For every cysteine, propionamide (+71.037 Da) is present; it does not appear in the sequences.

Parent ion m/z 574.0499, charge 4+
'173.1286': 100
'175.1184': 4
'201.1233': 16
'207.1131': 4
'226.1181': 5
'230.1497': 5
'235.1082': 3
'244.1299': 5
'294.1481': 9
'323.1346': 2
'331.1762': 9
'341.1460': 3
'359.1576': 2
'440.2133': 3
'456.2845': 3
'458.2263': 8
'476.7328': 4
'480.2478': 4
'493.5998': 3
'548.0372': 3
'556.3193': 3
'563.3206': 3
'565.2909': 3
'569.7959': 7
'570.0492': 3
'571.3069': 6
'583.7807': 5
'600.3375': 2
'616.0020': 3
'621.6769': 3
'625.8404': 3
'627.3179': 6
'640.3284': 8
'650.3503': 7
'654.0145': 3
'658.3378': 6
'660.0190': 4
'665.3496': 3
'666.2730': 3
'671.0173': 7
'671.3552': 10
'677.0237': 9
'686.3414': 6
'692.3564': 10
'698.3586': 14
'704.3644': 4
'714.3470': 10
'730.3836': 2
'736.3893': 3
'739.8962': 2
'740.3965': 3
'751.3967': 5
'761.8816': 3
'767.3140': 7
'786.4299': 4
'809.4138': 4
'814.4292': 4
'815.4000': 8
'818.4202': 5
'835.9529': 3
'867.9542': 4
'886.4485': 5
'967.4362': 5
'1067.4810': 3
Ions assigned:
294.15	y2
480.25	y4
627.32	y5
714.35	y6
815.40	y7
476.73	y8 2+
1067.48	y9
583.78	y10 2+
640.33	y11 2+
704.36	y12 2+
761.88	y13 2+
818.42	y14 2+
867.95	y15 2+
621.68	y16 3+
660.02	y17 3+
698.36	y18 3+
201.12	b2
658.34	b6
886.45	b8
671.36	b12 2+
739.90	b13 2+
493.60	b13 3+
230.15	y2-CH4SO
563.32	y5-CH4SO
650.35	y6-CH4SO
751.40	y7-CH4SO
786.43	y14-CH4SO 2+
809.41	y14-H2O 2+
835.95	y15-CH4SO 2+
173.13	a2
569.80	p-NH3 4+
207.11	int(SF-CO)
235.11	int(SF)
244.13	int(DK)
359.16	int(DDK)
456.28	int(DKVL)
458.23	int(DDKV)
570.05	p-NH3 4+ M+1
740.40	b13 2+ M+1
ID: SLDDKVLDKIVDHTSFSVM[Oxidation]K
Chance of being right: 0.99
Theoretical neutral mass: 2292.1671 Da | Precursor error: +1.5 ppm | Cleavages seen: 16 of 19 | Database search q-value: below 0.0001 | Measured neutral mass: 2292.170 Da | Order not shown by the fragments: S1-L2, S17-V18, M19-K20

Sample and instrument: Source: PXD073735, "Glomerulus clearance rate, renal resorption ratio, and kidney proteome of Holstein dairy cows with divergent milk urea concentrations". The origin of the sample is Bos taurus. Experimental condition: strain: German Holstein; material: kidney cortex and medulla; medium: total mixed ration, 15% crude protein. Digested with trypsin. Which instrument? Q Exactive HF.